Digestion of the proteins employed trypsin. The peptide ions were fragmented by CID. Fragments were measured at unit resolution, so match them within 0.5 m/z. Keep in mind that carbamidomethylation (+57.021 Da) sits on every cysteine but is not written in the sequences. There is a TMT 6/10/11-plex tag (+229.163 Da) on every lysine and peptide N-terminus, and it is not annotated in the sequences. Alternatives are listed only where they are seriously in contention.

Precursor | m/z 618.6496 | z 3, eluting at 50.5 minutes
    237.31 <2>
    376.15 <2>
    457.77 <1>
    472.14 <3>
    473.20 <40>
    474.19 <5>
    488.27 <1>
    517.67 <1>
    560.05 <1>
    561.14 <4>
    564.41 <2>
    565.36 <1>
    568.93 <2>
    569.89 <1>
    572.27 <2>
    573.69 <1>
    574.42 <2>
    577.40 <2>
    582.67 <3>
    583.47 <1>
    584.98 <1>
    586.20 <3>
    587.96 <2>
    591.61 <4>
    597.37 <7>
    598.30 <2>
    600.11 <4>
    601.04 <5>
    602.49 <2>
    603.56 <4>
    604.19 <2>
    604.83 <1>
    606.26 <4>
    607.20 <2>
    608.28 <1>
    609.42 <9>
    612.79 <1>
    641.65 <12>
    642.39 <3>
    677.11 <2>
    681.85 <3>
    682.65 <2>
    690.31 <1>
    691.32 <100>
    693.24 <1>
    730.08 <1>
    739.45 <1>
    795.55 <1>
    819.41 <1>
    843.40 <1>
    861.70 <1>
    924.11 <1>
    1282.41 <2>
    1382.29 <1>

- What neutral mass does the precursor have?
  Take the m/z, subtract 1.00728, multiply what remains by 3, and you get 1852.927 Da.

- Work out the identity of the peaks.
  {"y1": 376.15, "y2": 473.20, "y2^2": 237.31, "b3": 609.42, "b8": 1282.41, "b8^2": 641.65, "b9^2": 691.32, "y2 isotope": 474.19}

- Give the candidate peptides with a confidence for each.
  YESWEDDQVPK
Match confidence: 99%
Not ruled out: none in contention

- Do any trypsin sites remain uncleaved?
  No, none.